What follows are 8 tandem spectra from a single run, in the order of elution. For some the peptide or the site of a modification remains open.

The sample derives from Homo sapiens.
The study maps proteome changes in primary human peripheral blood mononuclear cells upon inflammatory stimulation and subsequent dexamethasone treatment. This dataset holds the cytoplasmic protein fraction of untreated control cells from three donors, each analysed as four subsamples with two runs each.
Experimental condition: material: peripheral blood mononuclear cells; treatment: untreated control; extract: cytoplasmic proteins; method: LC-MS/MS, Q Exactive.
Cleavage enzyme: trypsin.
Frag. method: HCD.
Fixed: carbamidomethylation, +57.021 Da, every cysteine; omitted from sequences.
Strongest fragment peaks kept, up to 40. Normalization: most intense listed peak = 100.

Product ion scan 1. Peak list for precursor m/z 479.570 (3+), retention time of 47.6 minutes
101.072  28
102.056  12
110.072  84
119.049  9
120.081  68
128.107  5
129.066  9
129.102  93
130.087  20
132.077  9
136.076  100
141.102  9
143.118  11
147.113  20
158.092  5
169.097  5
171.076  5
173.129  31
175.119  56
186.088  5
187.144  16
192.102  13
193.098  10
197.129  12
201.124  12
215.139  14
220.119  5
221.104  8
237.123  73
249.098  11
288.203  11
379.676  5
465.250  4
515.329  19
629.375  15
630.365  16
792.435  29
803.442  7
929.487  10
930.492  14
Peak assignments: 175.119 is y1 | 288.203 is y2 | 515.329 is y4 | 629.375 is y5 | 792.435 is y6 | 929.487 is y7 | 465.250 is y7^2+ | 158.092 is y1-NH3 | 237.123 is a2 | 101.072 is Q immonium | 110.072 is H immonium | 136.076 is Y immonium
Best candidate: TYN[Deamidated]QHYNNLLR
Probability correct: 0.60
Also possible: TYNQ[Deamidated]HYNNLLR [0.35]
Positional isomers that this scan does not fully resolve.
Organism: Homo sapiens; Measured neutral mass: 1435.688 Da

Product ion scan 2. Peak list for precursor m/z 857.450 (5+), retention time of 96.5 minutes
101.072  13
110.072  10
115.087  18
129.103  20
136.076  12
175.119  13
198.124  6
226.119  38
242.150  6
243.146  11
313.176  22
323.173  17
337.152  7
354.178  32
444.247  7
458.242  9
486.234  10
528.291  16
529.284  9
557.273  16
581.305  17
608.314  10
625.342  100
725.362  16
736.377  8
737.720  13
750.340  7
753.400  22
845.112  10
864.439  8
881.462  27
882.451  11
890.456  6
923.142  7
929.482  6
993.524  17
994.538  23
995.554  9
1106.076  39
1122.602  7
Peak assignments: 175.119 is y1 | 528.291 is y4 | 625.342 is y5 | 313.176 is y5^2+ | 753.400 is y6 | 881.462 is y7 | 994.538 is y8 | 1122.602 is y9 | 444.247 is b4 | 581.305 is b5 | 929.482 is b16^2+ | 993.524 is b17^2+ | 1106.076 is b19^2+ | 737.720 is b19^3+ | 845.112 is b22^3+ | 923.142 is b24^3+ | 608.314 is y5-NH3 | 736.377 is y6-NH3 | 864.439 is y7-NH3 | 198.124 is internal-QP-CO | 226.119 is internal-QP | 242.150 is internal-LQ | 323.173 is internal-PQP | 354.178 is internal-QPQ | 486.234 is internal-PPQY | 557.273 is internal-PPQYA | 101.072 is Q immonium | 110.072 is H immonium | 136.076 is Y immonium
Best candidate: KLSDHPPTLPLQQHQHQPQPPQYAPAPQQLQQPPQQR with an M+1 precursor
Probability correct: 0.90
Modifications: none; Intensity explained: 81%; Organism: Homo sapiens; Measured neutral mass: 4282.214 Da (M+1 peak)

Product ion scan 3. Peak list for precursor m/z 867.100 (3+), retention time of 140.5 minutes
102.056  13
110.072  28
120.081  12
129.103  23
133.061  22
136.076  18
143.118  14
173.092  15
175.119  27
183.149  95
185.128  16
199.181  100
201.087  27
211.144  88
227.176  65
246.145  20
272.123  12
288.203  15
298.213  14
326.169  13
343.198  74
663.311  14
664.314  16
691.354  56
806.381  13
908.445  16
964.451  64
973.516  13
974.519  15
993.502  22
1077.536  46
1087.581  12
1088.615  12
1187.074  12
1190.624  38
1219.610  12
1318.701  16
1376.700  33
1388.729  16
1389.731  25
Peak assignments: 175.119 is y1 | 691.354 is y5 | 806.381 is y6 | 964.451 is y8 | 1077.536 is y9 | 1190.624 is y10 | 1376.700 is y11 | 908.445 is y15^2+ | 993.502 is y17^2+ | 227.176 is b2 | 298.213 is b3 | 199.181 is a2 | 173.092 is internal-AE-CO | 185.128 is internal-LA | 201.087 is internal-AE | 272.123 is internal-AEA | 102.056 is E immonium | 110.072 is H immonium
Best candidate: ILAEADGLSTNHWLIGTDKCVER with an M+1 precursor
Probability correct: 0.80
Also possible: ILAEADGLSTN[Deamidated]HWLIGTDKCVER [0.10]
The extra dalton could be deamidation or an isotope peak.
Organism: Homo sapiens; Measured neutral mass: 2598.278 Da (M+1 peak)

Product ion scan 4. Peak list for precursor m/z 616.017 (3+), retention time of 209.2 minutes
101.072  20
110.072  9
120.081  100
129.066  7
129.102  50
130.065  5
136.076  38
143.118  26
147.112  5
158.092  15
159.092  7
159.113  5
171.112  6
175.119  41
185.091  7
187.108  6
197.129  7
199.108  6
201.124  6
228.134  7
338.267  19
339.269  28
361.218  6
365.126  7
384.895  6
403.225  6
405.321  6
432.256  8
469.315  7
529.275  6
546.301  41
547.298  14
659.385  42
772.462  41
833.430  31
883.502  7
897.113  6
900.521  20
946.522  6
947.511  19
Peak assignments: 175.119 is y1 | 361.218 is y3 | 432.256 is y4 | 546.301 is y5 | 659.385 is y6 | 772.462 is y7 | 900.521 is y8 | 129.066 is b2 | 469.315 is b5 | 833.430 is b8 | 946.522 is b9 | 158.092 is y1-NH3 | 529.275 is y5-NH3 | 883.502 is y8-NH3 | 101.072 is a2 | 143.118 is internal-GL-CO | 159.113 is internal-VS-CO | 171.112 is internal-GL | 187.108 is internal-VS | 228.134 is internal-LN | 365.126 is internal-CFG | 120.081 is F immonium
Best candidate: AGLKVCFGIQLLNAVSR
Probability correct: 0.99
Modifications: only the fixed ones; Intensity explained: 65%; Organism: Homo sapiens; Measured neutral mass: 1845.029 Da

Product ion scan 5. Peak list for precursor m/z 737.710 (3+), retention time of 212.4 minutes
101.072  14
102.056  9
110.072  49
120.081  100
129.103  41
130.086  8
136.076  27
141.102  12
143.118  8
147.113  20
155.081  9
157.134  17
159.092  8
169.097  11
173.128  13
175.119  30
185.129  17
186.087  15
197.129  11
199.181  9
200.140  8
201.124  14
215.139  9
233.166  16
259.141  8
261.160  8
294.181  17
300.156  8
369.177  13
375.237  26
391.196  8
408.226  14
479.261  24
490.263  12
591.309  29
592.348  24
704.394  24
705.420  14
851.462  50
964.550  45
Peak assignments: 175.119 is y1 | 375.237 is y3 | 490.263 is y4 | 591.309 is y5 | 704.394 is y6 | 851.462 is y7 | 964.550 is y8 | 185.129 is b2 | 300.156 is b3 | 259.141 is y2-NH3 | 369.177 is b4-H2O | 157.134 is a2 | 173.128 is internal-SI-CO | 197.129 is internal-LT-H2O | 201.124 is internal-SI | 215.139 is internal-LT | 233.166 is internal-LF-CO | 261.160 is internal-LF | 120.081 is F immonium
Best candidate: IADSIGCSTNNILFLTDVTR with an M+1 precursor
Probability correct: 0.90
Modifications: only the fixed ones; Intensity explained: 56%; Organism: Homo sapiens; Measured neutral mass: 2210.108 Da (M+1 peak)

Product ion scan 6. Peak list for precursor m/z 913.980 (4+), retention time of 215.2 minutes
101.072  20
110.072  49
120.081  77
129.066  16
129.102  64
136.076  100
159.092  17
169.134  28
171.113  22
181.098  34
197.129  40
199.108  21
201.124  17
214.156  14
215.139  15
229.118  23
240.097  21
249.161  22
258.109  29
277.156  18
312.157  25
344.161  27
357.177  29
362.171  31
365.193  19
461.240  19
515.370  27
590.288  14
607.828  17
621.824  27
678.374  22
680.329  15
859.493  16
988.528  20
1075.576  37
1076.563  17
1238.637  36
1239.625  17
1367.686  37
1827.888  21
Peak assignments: 515.370 is y4 | 859.493 is y7 | 988.528 is y8 | 1075.576 is y9 | 1238.637 is y10 | 1367.686 is y11 | 1827.888 is y15 | 365.193 is b3 | 680.329 is b6 | 621.824 is b11^2+ | 678.374 is b12^2+ | 129.102 is y1-H2O | 344.161 is internal-PTY-H2O | 357.177 is internal-VEQ | 362.171 is internal-PTY | 461.240 is internal-PTYV | 101.072 is Q immonium | 110.072 is H immonium | 136.076 is Y immonium
Best candidate: LNHSLDKGTLYIVEQIPTYVEYSEQTDVLRK with an M+1 precursor
Probability correct: 0.90
Modifications: none; Intensity explained: 55%; Organism: Homo sapiens; Measured neutral mass: 3651.891 Da (M+1 peak)

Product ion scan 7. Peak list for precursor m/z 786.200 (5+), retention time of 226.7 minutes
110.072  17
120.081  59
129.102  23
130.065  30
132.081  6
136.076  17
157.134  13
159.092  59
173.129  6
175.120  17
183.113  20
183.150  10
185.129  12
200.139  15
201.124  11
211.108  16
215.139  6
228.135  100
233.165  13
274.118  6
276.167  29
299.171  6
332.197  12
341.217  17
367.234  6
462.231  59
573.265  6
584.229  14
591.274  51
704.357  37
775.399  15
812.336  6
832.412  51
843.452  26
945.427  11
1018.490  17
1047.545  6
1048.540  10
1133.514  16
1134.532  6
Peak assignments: 175.120 is y1 | 276.167 is y2 | 462.231 is y4 | 591.274 is y5 | 704.357 is y6 | 775.399 is y7 | 832.412 is y8 | 1018.490 is y9 | 1133.514 is y10 | 228.135 is b2 | 341.217 is b3 | 573.265 is y5-H2O | 211.108 is b2-NH3 | 200.139 is a2 | 157.134 is internal-LA-CO | 185.129 is internal-LA | 299.171 is internal-NLA | 332.197 is internal-LAF | 110.072 is H immonium | 120.081 is F immonium | 136.076 is Y immonium | 159.092 is W immonium
Best candidate: LNLAFIANLFNRYPALHKPEN[Deamidated]QDIDWGALEGETR
Probability correct: 0.25
Also possible: LNLAFIAN[Deamidated]LFNRYPALHKPENQDIDWGALEGETR [0.25]; LNLAFIANLFN[Deamidated]RYPALHKPENQDIDWGALEGETR [0.20]; LNLAFIANLFNRYPALHKPENQ[Deamidated]DIDWGALEGETR [0.15]
Positional isomers that this scan does not fully resolve.
Organism: Homo sapiens; Measured neutral mass: 3925.964 Da

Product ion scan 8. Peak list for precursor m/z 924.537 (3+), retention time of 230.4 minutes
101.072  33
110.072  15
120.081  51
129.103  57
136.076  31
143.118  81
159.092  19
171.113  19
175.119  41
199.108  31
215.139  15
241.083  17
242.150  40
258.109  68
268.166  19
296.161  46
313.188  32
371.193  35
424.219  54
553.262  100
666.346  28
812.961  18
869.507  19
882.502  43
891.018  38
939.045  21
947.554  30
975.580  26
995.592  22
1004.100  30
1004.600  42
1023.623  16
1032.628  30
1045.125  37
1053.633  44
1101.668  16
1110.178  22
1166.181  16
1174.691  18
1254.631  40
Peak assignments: 175.119 is y1 | 891.018 is y16^2+ | 947.554 is y17^2+ | 1004.100 is y18^2+ | 1053.633 is y19^2+ | 1110.178 is y20^2+ | 1174.691 is y21^2+ | 296.161 is b3 | 424.219 is b4 | 553.262 is b5 | 666.346 is b6 | 882.502 is y16-NH3^2+ | 939.045 is y17-NH3^2+ | 995.592 is y18-NH3^2+ | 1045.125 is y19-NH3^2+ | 1166.181 is y21-NH3^2+ | 268.166 is a3 | 143.118 is internal-GL-CO | 171.113 is internal-GL | 242.150 is internal-LQ | 258.109 is internal-QE | 313.188 is internal-ALQ | 371.193 is internal-LQE | 101.072 is Q immonium | 120.081 is F immonium | 1004.600 is y18^2+ isotope
Best candidate: [Gln->pyro-Glu]-QALQEIVILPSLRPELFTGLRAPAR
Probability correct: 0.90
Modifications: cyclisation to pyroglutamate on the N-terminus; Intensity explained: 74%; Organism: Homo sapiens; Measured neutral mass: 2770.589 Da